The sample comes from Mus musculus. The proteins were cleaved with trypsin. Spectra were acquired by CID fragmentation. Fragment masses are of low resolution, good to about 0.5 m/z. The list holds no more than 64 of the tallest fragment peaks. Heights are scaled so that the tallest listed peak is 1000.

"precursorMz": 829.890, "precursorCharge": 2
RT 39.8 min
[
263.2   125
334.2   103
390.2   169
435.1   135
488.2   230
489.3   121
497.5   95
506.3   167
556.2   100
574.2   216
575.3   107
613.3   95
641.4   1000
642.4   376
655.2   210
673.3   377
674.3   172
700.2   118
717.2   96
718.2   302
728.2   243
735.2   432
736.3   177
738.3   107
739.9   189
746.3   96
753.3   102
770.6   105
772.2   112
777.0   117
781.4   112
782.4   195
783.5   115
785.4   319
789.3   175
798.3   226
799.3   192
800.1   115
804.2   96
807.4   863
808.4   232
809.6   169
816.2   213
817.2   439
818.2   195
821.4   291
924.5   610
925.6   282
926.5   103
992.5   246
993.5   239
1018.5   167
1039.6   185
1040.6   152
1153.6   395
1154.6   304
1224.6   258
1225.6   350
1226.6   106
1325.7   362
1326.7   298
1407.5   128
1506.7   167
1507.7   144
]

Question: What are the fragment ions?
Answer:
y5: 641.4
y6: 728.2
y8: 924.5
y9: 1039.6
y10: 1153.6
y11: 1224.6
y12: 1325.7
b2: 263.2
b3: 334.2
b4: 435.1
b5: 506.3
b7: 735.2
b10: 1018.5
b13: 1407.5
b14: 1506.7
b5-H2O: 488.2
b7-H2O: 717.2
b7-NH3: 718.2
b8-H2O: 816.2
y5 isotope: 642.4
b7 isotope: 736.3
y8 isotope: 925.6
y9 isotope: 1040.6
y10 isotope: 1154.6
y12 isotope: 1326.7
b14 isotope: 1507.7

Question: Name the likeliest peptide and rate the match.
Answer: M[Oxidation]DATANDVPSPYEVK[Label:13C(6)] [firm, 99%]

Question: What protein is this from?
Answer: Protein disulfide-isomerase A3 (Pdia3, P27773), residues 434 to 448.

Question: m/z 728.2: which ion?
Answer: The identity of the m/z 728.2 peak is y6: the last 6 residues (SPYEVK), charge 1+.